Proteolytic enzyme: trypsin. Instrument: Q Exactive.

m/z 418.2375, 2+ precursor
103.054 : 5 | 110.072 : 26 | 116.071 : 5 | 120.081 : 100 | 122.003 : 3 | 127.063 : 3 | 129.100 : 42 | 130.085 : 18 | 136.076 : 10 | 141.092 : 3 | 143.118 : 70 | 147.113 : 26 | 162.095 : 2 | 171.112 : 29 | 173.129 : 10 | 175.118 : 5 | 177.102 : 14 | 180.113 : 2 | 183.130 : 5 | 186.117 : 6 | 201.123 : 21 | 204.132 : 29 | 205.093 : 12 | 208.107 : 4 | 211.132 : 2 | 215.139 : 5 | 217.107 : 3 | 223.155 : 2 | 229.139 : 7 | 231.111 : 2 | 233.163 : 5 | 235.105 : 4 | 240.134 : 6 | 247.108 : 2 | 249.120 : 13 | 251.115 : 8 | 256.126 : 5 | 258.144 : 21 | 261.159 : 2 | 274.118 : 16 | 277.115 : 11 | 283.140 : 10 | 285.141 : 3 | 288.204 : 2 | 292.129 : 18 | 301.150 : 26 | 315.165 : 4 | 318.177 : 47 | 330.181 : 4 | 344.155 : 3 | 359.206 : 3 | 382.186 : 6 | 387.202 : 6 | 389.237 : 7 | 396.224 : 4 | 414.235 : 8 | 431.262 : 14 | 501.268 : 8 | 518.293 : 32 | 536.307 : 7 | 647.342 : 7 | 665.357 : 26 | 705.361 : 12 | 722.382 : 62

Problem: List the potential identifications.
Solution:
1. IGFSLNGK (99%)

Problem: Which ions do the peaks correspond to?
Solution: 120.08 imm(F); 143.12 a2; 722.38 y7; 318.18 b3; 518.29 b5; 204.13 y2; 171.11 b2; 665.36 y6; 147.11 y1; 301.15 y3-NH3; 201.12 int SL; 292.13 int GFS; 130.09 y1-NH3; 274.12 int GFS-H2O; 431.26 y4; 705.36 y7-NH3; 173.13 int SL-CO; 501.27 y5-NH3; 414.24 y4-NH3; 647.34 y6-H2O; 387.20 b4-H2O; 315.17 int SLN; 235.11 int FS